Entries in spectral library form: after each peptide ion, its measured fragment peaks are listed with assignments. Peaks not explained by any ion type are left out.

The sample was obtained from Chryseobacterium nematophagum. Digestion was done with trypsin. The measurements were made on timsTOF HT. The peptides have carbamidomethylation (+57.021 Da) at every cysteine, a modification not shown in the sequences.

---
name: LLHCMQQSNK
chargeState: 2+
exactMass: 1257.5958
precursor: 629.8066
ms2:
- mz: 336.233
  intensity: 3
  ann: "a3"
- mz: 364.234
  intensity: 18
  ann: "b3"
- mz: 411.181
  intensity: 3
  ann: "internal-LHC"
- mz: 439.180
  intensity: 3
  ann: "y7-18^2+"
- mz: 459.213
  intensity: 5
  ann: "y4-17"
- mz: 476.245
  intensity: 11
  ann: "y4"
- mz: 516.725
  intensity: 29
  ann: "y8^2+"
- mz: 524.269
  intensity: 8
  ann: "b4"
- mz: 557.195
  intensity: 5
  ann: "internal-HCMQ"
- mz: 573.267
  intensity: 8
  ann: "y9^2+"
- mz: 604.313
  intensity: 4
  ann: "y5"
- mz: 621.290
  intensity: 6
  ann: "p-17^2+"
- mz: 655.314
  intensity: 10
  ann: "b5"
- mz: 735.353
  intensity: 13
  ann: "y6"
- mz: 783.361
  intensity: 10
  ann: "b6"
- mz: 878.343
  intensity: 7
  ann: "y7-17"
- mz: 895.378
  intensity: 34
  ann: "y7"
- mz: 911.423
  intensity: 8
  ann: "b7"
- mz: 1032.417
  intensity: 7
  ann: "y8"
- mz: 1258.604
  intensity: 100
  ann: "p"
Estimated probability: 99%